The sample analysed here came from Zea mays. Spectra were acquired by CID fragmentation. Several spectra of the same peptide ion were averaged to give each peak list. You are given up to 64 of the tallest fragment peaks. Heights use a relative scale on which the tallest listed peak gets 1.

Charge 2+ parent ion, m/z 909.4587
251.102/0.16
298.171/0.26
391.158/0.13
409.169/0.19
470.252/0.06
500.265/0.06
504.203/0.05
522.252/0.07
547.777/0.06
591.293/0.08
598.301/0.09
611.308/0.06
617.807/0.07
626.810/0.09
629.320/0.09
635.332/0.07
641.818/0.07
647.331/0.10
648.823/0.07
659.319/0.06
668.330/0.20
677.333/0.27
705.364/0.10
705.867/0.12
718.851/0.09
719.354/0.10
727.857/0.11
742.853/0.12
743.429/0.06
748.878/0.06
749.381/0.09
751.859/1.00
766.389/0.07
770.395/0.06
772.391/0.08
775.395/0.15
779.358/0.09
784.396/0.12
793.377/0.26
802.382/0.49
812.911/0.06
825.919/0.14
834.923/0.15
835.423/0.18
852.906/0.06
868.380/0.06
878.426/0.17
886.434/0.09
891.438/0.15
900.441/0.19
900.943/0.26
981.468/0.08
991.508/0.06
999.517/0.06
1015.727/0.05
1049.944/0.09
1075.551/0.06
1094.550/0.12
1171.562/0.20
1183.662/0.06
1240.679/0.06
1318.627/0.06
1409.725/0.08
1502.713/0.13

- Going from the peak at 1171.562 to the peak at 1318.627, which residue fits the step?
  Gap 147.065: phenylalanine (F), residue mass 147.068.

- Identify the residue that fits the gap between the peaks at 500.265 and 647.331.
  Gap 147.066: phenylalanine (F), residue mass 147.068.

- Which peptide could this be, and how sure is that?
  LTTPSFGDLNHLISATM
Estimated probability: 99%

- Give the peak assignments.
  y14^2+: 751.859
y15^2+: 802.382
precursor-H2O^2+ 13C: 900.943
y15-H2O^2+: 793.377
b3-H2O: 298.171
y11: 1171.562
precursor-H2O^2+: 900.441
y4: 409.169
b16^2+ 13C: 835.423
y2: 251.102
b16^2+: 834.923
b15-H2O^2+: 775.395
b16-H2O^2+: 825.919
y4-H2O: 391.158
y14: 1502.713
b13^2+ 13C: 705.867
y14-H2O^2+: 742.853
b15^2+: 784.396
b13^2+: 705.364
b6: 647.331
y8: 886.434
b14^2+ 13C: 749.381
b6-H2O: 629.320
y7: 772.391
b13: 1409.725
y5: 522.252
b12^2+: 648.823
y6: 635.332
b14^2+: 748.878
b5: 500.265
y12: 1318.627
y9: 999.517
y16^2+: 852.906
internal PSFGD: 504.203

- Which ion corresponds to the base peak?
  m/z 751.859 is due to y14^2+, that is, the last 14 residues (PSFGDLNHLISATM), charge 2+.